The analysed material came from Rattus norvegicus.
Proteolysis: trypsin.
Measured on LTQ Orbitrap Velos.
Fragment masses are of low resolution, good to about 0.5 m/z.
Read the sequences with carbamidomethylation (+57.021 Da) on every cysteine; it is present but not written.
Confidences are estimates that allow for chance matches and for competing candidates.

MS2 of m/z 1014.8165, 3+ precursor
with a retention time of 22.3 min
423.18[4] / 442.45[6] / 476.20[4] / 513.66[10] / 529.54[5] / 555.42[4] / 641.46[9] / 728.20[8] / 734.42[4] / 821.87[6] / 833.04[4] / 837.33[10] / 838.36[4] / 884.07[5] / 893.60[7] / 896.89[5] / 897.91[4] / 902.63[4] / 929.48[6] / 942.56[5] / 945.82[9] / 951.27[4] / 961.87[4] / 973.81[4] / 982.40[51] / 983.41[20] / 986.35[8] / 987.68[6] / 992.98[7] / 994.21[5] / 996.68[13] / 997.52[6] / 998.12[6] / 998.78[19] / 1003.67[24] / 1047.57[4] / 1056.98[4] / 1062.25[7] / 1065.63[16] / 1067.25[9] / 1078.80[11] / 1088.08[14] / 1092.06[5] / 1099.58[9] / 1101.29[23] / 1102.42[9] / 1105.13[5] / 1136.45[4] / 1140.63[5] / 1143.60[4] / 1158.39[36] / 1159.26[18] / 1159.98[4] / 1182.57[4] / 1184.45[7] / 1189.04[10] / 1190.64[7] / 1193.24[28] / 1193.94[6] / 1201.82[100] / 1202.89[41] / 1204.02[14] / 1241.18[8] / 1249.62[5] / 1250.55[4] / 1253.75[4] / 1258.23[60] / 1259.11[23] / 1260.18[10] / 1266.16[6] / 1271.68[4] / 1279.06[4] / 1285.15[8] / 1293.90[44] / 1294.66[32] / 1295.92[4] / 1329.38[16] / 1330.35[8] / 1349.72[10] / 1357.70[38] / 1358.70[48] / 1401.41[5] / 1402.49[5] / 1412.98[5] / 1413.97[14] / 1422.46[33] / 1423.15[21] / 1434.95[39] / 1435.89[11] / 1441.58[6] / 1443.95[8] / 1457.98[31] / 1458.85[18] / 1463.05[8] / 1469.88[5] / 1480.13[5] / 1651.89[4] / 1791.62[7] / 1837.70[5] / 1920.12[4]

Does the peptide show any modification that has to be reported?
None to report.

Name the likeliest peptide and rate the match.
KAEGAALSNATGAVESTSQAGDRGSVSSYDR
Certainty: near certain

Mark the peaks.
513.66,y9++
837.33,y16++
1065.63,y21++
1101.29,y22++
1158.39,y23++
1201.82,y24++
1258.23,y25++
1293.90,y26++
1329.38,y27++
1357.70,y28++
1422.46,y29++
1457.98,y30++
641.46,b7
1295.92,b28++
1434.95,b30++

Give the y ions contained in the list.
y9, y16, y21, y22, y23, y24, y25, y26, y27, y28, y29 and y30.